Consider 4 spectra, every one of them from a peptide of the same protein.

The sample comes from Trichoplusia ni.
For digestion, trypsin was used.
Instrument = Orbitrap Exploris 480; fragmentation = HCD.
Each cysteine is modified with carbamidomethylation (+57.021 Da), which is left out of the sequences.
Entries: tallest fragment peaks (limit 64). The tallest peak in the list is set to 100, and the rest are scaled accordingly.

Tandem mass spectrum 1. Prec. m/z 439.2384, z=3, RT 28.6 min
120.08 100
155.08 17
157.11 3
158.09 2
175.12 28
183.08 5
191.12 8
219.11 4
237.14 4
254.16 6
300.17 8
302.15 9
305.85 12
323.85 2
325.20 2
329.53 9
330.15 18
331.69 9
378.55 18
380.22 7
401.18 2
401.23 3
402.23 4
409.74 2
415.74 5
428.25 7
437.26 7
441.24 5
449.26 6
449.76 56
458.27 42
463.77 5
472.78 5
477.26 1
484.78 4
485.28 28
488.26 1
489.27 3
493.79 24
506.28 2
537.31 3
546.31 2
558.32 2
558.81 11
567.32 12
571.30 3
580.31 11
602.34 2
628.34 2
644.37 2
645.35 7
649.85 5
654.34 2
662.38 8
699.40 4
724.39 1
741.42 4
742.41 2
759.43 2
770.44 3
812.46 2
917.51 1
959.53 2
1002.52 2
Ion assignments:
- y1, 175.12
- y5, 662.38
- y5 2+, 331.69
- y6 2+, 409.74
- y7 2+, 458.27
- y8 2+, 493.79
- y8 3+, 329.53
- y9 2+, 567.32
- y9 3+, 378.55
- y10 3+, 402.23
- b2, 183.08
- b3, 330.15
- b4, 401.18
- b6, 654.34
- b10 2+, 571.30
- y1-H2O, 157.11
- y1-NH3, 158.09
- y3-NH3, 477.26
- y5-NH3, 645.35
- y6-NH3 2+, 401.23
- y7-NH3 2+, 449.76
- y8-NH3 2+, 485.28
- y9-NH3 2+, 558.81
- a2, 155.08
- a3, 302.15
- AF-CO internal, 191.12
- AF internal, 219.11
- PR internal, 254.16
- APR internal, 325.20
- RPAY internal, 488.26
- PRPAYR internal, 741.42
- imm. F, 120.08
Putative peptide: (pyro)-QAFAPRPAYRR
Chance of being right: 0.99

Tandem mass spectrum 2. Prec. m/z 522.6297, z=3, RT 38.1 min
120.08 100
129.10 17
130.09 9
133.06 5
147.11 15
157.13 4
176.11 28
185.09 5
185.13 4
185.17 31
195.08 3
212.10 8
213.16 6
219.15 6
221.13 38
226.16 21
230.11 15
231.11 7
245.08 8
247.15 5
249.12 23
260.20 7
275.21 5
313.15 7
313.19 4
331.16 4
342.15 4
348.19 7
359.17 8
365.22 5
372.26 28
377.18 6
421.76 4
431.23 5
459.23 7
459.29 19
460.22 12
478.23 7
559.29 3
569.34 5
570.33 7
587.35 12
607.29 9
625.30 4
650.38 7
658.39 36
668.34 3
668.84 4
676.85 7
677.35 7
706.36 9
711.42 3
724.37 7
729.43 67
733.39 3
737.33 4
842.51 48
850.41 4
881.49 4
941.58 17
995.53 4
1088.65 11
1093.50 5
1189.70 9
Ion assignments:
- y1, 147.11
- y2, 275.21
- y3, 372.26
- y4, 459.29
- y5, 587.35
- y6, 658.39
- y7, 729.43
- y7 2+, 365.22
- y8, 842.51
- y8 2+, 421.76
- y9, 941.58
- y10, 1088.65
- y11, 1189.70
- b2, 249.12
- b3, 377.18
- b4, 478.23
- b5, 625.30
- b6, 724.37
- y1-H2O, 129.10
- y1-NH3, 130.09
- y5-H2O, 569.34
- y5-NH3, 570.33
- y7-H2O, 711.42
- y12-H2O 2+, 650.38
- b2-H2O, 231.11
- b3-H2O, 359.17
- b4-H2O, 460.22
- b5-H2O, 607.29
- b6-H2O, 706.36
- a2, 221.13
- LA-CO internal, 157.13
- SP internal, 185.09
- LA internal, 185.13
- VL-CO internal, 185.17
- TQ-H2O internal, 212.10
- VL internal, 213.16
- FV-CO internal, 219.15
- PK internal, 226.16
- TQ internal, 230.11
- FV internal, 247.15
- QSP internal, 313.15
- SPK internal, 313.19
- TQT internal, 331.16
- TFV internal, 348.19
- imm. F, 120.08
Putative peptide: FTQTFVLAAQSPKK
Chance of being right: 0.99

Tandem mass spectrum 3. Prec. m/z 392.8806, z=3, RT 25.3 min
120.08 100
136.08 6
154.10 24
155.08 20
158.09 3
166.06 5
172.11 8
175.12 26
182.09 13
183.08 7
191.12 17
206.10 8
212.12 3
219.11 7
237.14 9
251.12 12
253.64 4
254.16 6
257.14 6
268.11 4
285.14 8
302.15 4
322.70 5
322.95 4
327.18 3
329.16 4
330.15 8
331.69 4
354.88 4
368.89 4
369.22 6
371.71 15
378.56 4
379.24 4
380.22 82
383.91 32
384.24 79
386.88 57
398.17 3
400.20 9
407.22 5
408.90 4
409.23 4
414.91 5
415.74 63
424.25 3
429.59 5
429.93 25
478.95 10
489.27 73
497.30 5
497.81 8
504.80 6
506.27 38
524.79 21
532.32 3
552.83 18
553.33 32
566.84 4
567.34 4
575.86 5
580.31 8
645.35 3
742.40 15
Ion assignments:
- y1, 175.12
- y4, 506.27
- y4 2+, 253.64
- y5 2+, 331.69
- y6 2+, 380.22
- y7 2+, 415.74
- y8 2+, 489.27
- y9 2+, 524.79
- y1-NH3, 158.09
- y5-NH3, 645.35
- y6-NH3, 742.40
- y6-NH3 2+, 371.71
- y7-NH3 2+, 407.22
- b2-H2O, 182.09
- b2-NH3, 183.08
- b3-H2O, 329.16
- b3-NH3, 330.15
- b4-H2O, 400.20
- b6-H2O 2+, 327.18
- a2, 172.11
- p-H2O 3+, 386.88
- AF-CO internal, 191.12
- AF internal, 219.11
- PR internal, 254.16
- imm. F, 120.08
- imm. Y, 136.08
Putative peptide: QAFAPRPAYR
Chance of being right: 0.99

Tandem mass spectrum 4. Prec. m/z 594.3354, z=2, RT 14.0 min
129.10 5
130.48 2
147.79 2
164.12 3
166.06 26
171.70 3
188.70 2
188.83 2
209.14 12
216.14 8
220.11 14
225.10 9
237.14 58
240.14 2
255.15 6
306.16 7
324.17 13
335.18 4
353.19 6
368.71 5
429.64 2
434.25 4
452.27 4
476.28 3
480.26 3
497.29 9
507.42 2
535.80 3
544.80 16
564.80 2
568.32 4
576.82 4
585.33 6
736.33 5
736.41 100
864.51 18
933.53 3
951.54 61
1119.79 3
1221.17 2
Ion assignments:
- y5, 497.29
- y6, 568.32
- y8, 736.41
- y8 2+, 368.71
- y9, 864.51
- y10, 951.54
- y10 2+, 476.28
- y11 2+, 544.80
- b2, 237.14
- b3, 324.17
- b4, 452.27
- y2-NH3, 255.15
- y5-NH3, 480.26
- y10-H2O, 933.53
- y11-H2O 2+, 535.80
- b3-H2O, 306.16
- b4-H2O, 434.25
- a2, 209.14
- p-H2O 2+, 585.33
- SK internal, 216.14
- HS internal, 225.10
- PAA internal, 240.14
- HSK-H2O internal, 335.18
- HSK internal, 353.19
Putative peptide: VHSKPAAPGAPR
Chance of being right: 0.99

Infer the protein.
Ras GTPase-activating protein-binding protein 2 (LOC113493164, A0A7E5VES6).

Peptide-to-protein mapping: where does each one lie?
FTQTFVLAAQSPKK (109-122), VHSKPAAPGAPR (359-370), QAFAPRPAYR (429-438), QAFAPRPAYRR (429-439).

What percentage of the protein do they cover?
covered=37; length=439 residues; coverage=8%